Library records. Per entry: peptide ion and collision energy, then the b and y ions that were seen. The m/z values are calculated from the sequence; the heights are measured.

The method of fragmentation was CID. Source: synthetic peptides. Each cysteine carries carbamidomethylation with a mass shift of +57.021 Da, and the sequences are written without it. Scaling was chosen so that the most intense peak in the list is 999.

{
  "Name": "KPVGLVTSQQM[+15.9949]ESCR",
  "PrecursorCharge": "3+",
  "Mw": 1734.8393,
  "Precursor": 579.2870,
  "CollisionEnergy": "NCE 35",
  "peaks": [[698.260, 999, "y5"], [551.224, 918, "y4"], [826.318, 755, "y6"], [422.182, 639, "y3"], [695.445, 627, "b7"], [594.397, 593, "b6"], [521.208, 500, "y8 2+"], [519.801, 488, "b10 2+"], [495.329, 476, "b5"], [413.663, 453, "y6 2+"], [910.536, 441, "b9"], [782.477, 430, "b8"], [621.266, 349, "y10 2+"], [477.692, 337, "y7 2+"], [455.771, 325, "b9 2+"], [571.732, 314, "y9 2+"], [657.840, 290, "b12 2+"], [335.150, 197, "y2"], [349.633, 174, "y5 2+"], [593.318, 163, "b11 2+"], [781.371, 139, "b14 2+"], [701.356, 116, "b13 2+"], [755.853, 116, "y13 2+"], [325.223, 93, "b3"], [954.377, 81, "y7"], [1038.594, 81, "b10"], [226.155, 70, "b2"], [348.226, 70, "b7 2+"], [391.742, 70, "b8 2+"], [804.379, 70, "y14 2+"], [706.319, 58, "y12 2+"], [382.245, 46, "b4"], [677.808, 46, "y11 2+"], [1041.409, 46, "y8"], [175.119, 35, "y1"], [211.594, 23, "y3 2+"], [297.702, 23, "b6 2+"]]
}

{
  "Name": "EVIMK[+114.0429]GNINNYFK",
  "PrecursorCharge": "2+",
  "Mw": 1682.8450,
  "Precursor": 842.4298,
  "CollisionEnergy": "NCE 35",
  "peaks": [[969.479, 999, "y8"], [671.832, 629, "y10 2+"], [728.374, 579, "y11 2+"], [685.330, 280, "y5"], [1211.617, 270, "y9"], [715.381, 200, "b5"], [606.312, 150, "y9 2+"], [777.909, 140, "y12 2+"], [798.414, 130, "y6"], [1342.657, 110, "y10"], [912.457, 100, "y7"], [999.529, 100, "b8"], [457.245, 90, "y3"], [571.287, 90, "y4"], [294.181, 70, "y2"], [772.402, 70, "b6"], [342.202, 60, "b3"], [1113.572, 50, "b9"], [695.843, 40, "b11 2+"], [886.445, 40, "b7"], [1227.615, 40, "b10"], [1390.678, 40, "b11"], [1537.747, 40, "b12"], [614.311, 30, "b10 2+"], [473.243, 20, "b4"], [557.290, 20, "b9 2+"], [769.377, 20, "b12 2+"], [1455.741, 20, "y11"], [399.711, 10, "y6 2+"], [443.726, 10, "b7 2+"]]
}

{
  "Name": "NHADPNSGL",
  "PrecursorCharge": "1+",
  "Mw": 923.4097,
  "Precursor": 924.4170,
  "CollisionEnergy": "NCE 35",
  "peaks": [[487.251, 999, "y5"], [438.173, 869, "b4"], [602.278, 509, "y6"], [793.322, 370, "b8"], [810.374, 320, "y8"], [736.301, 310, "b7"], [673.315, 290, "y7"], [649.269, 250, "b6"], [323.146, 160, "b3"], [535.226, 60, "b5"], [390.198, 20, "y4"]]
}

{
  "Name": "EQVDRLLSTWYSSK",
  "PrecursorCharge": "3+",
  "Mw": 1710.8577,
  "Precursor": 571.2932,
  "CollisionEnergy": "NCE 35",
  "peaks": [[858.399, 999, "y7"], [727.886, 473, "y12 2+"], [484.240, 368, "y4"], [678.351, 368, "y11 2+"], [670.320, 342, "y5"], [771.367, 237, "y6"], [429.703, 158, "y7 2+"], [386.187, 131, "y6 2+"], [427.740, 79, "b7 2+"], [486.245, 79, "y8 2+"], [620.838, 79, "y10 2+"], [971.483, 79, "y8"], [321.177, 53, "y3"], [335.663, 53, "y5 2+"], [542.787, 53, "y9 2+"], [791.915, 53, "y13 2+"], [234.145, 26, "y2"], [357.177, 26, "b3"]]
}